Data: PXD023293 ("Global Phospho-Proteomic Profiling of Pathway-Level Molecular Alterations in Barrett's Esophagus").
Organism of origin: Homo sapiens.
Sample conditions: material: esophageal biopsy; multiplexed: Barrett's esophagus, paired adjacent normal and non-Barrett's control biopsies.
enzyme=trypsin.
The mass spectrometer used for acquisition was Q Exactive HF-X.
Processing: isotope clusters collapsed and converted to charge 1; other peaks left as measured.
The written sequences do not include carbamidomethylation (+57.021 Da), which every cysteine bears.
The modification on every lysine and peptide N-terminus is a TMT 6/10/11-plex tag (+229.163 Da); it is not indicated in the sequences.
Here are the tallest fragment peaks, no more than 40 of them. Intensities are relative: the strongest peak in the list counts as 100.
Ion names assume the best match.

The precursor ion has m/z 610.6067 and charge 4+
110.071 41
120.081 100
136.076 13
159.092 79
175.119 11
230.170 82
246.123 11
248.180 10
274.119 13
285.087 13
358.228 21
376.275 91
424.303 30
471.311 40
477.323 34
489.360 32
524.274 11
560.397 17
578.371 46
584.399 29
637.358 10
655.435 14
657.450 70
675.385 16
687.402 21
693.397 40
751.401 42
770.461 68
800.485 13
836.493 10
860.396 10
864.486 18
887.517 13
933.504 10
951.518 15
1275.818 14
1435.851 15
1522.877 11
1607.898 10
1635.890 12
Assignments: y1 +K (376.275); y2 +I (489.360); y3 +A (560.397); y4 +P (657.450); y7 +NKF (1275.818); y8 +C (1435.851); y9 +S (1522.877); b1 +Q (358.228); b2 +L (471.311); b3 +L (584.399); b4 +A (655.435); b5 +D (770.461); b10 (1635.890); a10 (1607.898); immonium F (120.081); cleaved tag (230.170)
Rank 1: QLLADFSCNKFPAIK
Confidence in the match: 99%
Could also be: n/a
Molecular formula: C104[13C]12H186N23[15N]3O28S
Bond coverage: 13 of 14
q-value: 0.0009
Protein: Protein-glutamine gamma-glutamyltransferase E (TGM3, Q08188)
Organism: Homo sapiens
Neutral mass: 2438.398 Da
Stretches of unproven order: N9-K10